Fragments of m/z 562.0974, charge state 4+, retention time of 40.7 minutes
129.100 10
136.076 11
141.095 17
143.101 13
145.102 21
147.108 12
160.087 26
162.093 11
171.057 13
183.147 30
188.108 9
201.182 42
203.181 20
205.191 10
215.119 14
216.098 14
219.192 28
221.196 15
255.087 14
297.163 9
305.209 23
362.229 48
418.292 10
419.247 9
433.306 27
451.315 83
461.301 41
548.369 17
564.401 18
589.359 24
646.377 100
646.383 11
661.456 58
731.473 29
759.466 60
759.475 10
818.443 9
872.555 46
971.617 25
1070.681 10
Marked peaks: 451.32 (y1); 564.40 (y2); 661.46 (y3); 362.23 (b1); 461.30 (b2); 589.36 (b3); 646.38 (b4); 759.47 (b5); 872.56 (b6); 971.62 (b7); 1070.68 (b8); 433.31 (a2); 731.47 (a5); 216.10 (internal NT)
Peptide: [iTRAQ8plex]-GVQGIIVVNTEGIPIK[iTRAQ8plex] - confident, 99%
Modifications: an iTRAQ 8-plex tag on the N-terminus and an iTRAQ 8-plex tag on K16; Precursor mass error: -2.7 ppm; Explained intensity: 49%; Backbone bonds with an ion: 11 of 15; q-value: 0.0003; Taxon: Mus musculus; Neutral mass: 2244.360 Da; Residues the ladder does not order: N9-I13

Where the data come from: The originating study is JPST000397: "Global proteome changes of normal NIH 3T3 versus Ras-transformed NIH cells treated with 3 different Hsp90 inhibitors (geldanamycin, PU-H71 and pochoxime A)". Species sampled: Mus musculus. Sample conditions: material: cultured fibroblast cells; time: 24 h treatment; medium: DMEM with 10% fetal bovine serum; mixed in run: normal NIH-3T3 and Ras-transformed NIH-3T3 cells treated with vehicle (DMSO), geldanamycin, PU-H71 or pochoxime A. Proteins were proteolysed with trypsin. MS used: TripleTOF 5600.